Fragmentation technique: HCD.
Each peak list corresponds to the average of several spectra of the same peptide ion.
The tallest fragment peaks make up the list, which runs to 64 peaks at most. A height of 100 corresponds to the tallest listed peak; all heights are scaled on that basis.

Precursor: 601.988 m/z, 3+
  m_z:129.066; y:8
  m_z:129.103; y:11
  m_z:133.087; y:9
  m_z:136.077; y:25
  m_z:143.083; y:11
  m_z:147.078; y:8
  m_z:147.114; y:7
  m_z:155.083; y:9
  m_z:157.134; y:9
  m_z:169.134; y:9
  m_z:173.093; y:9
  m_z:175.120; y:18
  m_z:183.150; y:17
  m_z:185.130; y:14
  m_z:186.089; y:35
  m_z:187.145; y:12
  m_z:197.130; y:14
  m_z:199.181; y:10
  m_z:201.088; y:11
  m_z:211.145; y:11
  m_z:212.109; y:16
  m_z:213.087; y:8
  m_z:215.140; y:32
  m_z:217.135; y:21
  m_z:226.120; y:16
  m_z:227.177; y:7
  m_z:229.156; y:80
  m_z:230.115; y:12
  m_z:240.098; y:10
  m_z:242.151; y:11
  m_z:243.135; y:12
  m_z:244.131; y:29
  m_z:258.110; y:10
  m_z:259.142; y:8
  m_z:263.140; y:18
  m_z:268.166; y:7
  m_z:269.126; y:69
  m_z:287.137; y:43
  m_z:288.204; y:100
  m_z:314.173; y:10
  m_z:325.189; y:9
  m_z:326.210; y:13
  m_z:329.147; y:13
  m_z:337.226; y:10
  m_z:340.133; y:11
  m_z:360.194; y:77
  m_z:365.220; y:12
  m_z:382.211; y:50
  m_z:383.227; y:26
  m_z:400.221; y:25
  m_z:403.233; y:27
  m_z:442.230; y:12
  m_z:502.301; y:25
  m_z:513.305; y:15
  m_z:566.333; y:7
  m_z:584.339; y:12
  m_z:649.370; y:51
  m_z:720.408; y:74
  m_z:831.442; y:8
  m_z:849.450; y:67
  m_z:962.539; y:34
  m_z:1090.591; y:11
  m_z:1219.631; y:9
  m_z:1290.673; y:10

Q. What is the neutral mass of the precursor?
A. 1802.942 Da, calculated as (m/z − 1.00728) × 3.

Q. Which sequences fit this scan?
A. AATILAE(+43.99)QLEAFVDLR, almost certain, 99%

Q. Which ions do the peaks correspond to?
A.
| m/z | ion |
|---|---|
| 175.120 | y1 |
| 288.204 | y2 |
| 403.233 | y3 |
| 502.301 | y4 |
| 649.370 | y5 |
| 325.189 | y5 2+ |
| 720.408 | y6 |
| 849.450 | y7 |
| 962.539 | y8 |
| 1090.591 | y9 |
| 831.442 | y14 2+ |
| 143.083 | b2 |
| 244.131 | b3 |
| 226.120 | b3-H2O |
| 314.173 | internal-LEA |
| 442.230 | internal-QLEA |

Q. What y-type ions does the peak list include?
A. y1, y2, y3, y4, y5, y6, y7, y8, y9 and y14.

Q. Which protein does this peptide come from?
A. DNA-directed RNA polymerase subunit alpha (rpoA, P0A7Z4), residues 220 to 235.